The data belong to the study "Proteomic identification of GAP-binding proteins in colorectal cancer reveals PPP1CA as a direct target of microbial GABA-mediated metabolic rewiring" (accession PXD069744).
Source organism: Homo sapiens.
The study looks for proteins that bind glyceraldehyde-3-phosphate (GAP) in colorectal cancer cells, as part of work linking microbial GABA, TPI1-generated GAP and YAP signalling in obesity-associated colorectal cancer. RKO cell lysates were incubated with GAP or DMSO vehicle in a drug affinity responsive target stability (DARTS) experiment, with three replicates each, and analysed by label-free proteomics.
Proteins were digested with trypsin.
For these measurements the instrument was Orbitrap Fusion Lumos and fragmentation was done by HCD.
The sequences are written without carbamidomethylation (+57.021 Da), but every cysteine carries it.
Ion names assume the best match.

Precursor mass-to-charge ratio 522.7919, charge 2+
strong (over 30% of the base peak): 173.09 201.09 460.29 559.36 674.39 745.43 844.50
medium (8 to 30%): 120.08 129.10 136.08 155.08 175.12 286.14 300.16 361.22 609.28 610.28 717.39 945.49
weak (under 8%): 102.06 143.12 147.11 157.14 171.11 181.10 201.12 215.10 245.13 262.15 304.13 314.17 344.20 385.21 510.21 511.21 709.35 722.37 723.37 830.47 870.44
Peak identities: 175.12 [y1], 262.15 [y2], 361.22 [y3], 460.29 [y4], 559.36 [y5], 674.39 [y6], 745.43 [y7], 844.50 [y8], 201.09 [b2], 300.16 [b3], 245.13 [y2-17], 344.20 [y3-17], 173.09 [a2], 143.12 [int. VA-28], 171.11 [int. VA], 215.10 [int. DV], 286.14 [int. VAD], 314.17 [int. DVV], 385.21 [int. VADV]
Putative IDs:
- AQ[+0.9840]VADVVVSR	98%
Modified residues: deamidation on Q2
Calculated mass: 1043.5611 Da
Mass error: +7.8 ppm
Matched intensity: 78%
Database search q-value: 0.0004
Source protein: Fatty acid synthase (FASN, P49327)
Position in protein: 1073-1082